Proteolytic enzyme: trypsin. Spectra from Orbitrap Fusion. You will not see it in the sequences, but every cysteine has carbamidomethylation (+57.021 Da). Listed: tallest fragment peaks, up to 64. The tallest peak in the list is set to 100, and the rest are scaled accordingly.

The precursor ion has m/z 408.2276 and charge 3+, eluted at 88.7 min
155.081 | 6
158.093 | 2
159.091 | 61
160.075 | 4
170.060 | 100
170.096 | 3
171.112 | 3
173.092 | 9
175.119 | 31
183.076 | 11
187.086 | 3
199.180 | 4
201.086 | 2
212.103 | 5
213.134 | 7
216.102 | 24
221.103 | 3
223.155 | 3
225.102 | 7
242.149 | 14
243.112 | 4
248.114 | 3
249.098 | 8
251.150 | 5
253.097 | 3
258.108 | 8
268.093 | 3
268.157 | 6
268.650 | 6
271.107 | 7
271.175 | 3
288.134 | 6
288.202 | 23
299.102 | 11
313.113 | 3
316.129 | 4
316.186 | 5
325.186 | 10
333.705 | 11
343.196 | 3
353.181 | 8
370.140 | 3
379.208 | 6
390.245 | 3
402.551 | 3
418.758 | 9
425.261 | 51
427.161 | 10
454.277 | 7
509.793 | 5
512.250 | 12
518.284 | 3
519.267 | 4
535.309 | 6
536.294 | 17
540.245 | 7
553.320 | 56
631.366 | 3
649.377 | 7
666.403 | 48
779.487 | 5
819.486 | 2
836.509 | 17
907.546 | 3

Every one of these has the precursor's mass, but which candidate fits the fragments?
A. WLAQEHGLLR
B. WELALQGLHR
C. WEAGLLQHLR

Option C, WEAGLLQHLR. Series b and y, matched ions: 2 for A, 6 for B and 14 for C.

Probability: 0.99
Explained peaks: y1 = 175.119 | y2 = 288.202 | y3 = 425.261 | y3++ = 213.134 | y4 = 553.320 | y5 = 666.403 | y5++ = 333.705 | y6 = 779.487 | y6++ = 390.245 | y7 = 836.509 | y7++ = 418.758 | y8 = 907.546 | y8++ = 454.277 | b2 = 316.129 | y1-NH3 = 158.093 | y2-NH3 = 271.175 | y4-H2O = 535.309 | y4-NH3 = 536.294 | y4-NH3++ = 268.650 | y5-NH3 = 649.377 | y7-NH3 = 819.486 | y9-H2O++ = 509.793 | a2 = 288.134 | p-NH3+++ = 402.551 | GL internal = 171.112 | EA-CO internal = 173.092 | EA-H2O internal = 183.076 | EA internal = 201.086 | HL-CO internal = 223.155 | LQ internal = 242.149 | HL internal = 251.150 | EAG internal = 258.108 | LQH internal = 379.208 | imm(W) = 159.091